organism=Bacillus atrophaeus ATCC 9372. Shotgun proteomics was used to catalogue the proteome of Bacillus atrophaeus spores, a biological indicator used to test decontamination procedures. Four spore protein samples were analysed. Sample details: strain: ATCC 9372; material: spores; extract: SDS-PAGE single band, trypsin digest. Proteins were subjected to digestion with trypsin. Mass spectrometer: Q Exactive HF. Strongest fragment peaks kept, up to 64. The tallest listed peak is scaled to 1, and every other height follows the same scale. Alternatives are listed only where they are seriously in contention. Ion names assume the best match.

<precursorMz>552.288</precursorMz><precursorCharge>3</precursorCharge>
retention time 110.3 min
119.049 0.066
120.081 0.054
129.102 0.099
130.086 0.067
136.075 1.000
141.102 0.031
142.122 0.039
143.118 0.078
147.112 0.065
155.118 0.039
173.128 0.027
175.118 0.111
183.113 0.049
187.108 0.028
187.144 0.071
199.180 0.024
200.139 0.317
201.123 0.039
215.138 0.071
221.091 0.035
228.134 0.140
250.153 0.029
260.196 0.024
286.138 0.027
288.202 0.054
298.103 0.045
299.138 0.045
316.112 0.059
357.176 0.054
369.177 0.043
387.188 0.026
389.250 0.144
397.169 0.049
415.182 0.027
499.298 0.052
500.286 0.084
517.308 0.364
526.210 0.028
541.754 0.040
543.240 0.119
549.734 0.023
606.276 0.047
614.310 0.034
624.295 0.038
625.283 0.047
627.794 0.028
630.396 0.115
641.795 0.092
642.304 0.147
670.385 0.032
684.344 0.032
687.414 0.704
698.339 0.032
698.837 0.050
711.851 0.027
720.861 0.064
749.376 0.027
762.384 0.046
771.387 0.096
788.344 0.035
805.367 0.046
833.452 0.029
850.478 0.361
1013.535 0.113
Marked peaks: [(136.08, "Y immonium"), (687.41, "y6"), (517.31, "y4"), (850.48, "y7"), (200.14, "a2"), (642.30, "b6"), (389.25, "y3"), (228.13, "b2"), (543.24, "b5"), (630.40, "y5"), (1013.54, "y8"), (175.12, "y1"), (500.29, "y4-17"), (215.14, "int. TL"), (187.14, "int. TL-28"), (316.11, "int. EAD"), (357.18, "b3"), (288.20, "y2"), (499.30, "y4-18"), (625.28, "b6-17"), (805.37, "b7"), (762.38, "y13-17(2+)"), (298.10, "int. EAD-18"), (624.30, "b6-18"), (221.09, "int. YG"), (788.34, "b7-17"), (614.31, "a6"), (670.39, "y6-17"), (833.45, "y7-17"), (250.15, "y4-18(2+)"), (526.21, "b5-17"), (415.18, "int. EADV"), (286.14, "int. ADV")]
Best candidate: NIEADVYYGIQTLR, 99%
Mods: none
Calculated mass: 1653.8362 Da
Bond coverage: 11 of 13
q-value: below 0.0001
From protein: Aspartate ammonia-lyase (BATR1942_10070, A0ABM5LYH3)
Location: 19-32